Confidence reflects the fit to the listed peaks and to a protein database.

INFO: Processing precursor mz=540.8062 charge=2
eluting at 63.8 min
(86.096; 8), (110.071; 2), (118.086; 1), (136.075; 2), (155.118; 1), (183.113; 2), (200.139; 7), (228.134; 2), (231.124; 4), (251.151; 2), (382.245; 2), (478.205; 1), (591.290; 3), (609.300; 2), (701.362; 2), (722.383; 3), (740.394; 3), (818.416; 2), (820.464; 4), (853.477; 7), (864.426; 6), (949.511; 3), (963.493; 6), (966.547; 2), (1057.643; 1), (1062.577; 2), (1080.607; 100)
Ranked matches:
1. NLLDDKHLL - almost certain
Error: +0.3 ppm
Share of listed intensity explained: 77%
Cleavages seen: 4 of 8
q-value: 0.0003
Organism: Homo sapiens
Order taken from the database: N1-L2, D4-K6, H7-L8
Identified fragments:
  1080.607 parent
  86.096 imm L/I
  200.139 a2
  853.477 y7
  740.394 y6
  949.511 b8
  722.383 y6-H2O
  228.134 b2
  818.416 b7-H2O
  382.245 y3
  110.071 imm H

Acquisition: organism=Homo sapiens. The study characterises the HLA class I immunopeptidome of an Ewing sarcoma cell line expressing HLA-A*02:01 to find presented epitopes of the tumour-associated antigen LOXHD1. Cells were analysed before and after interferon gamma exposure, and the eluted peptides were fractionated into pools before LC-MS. No protease was used to prepare these peptides. Which instrument? Orbitrap Fusion.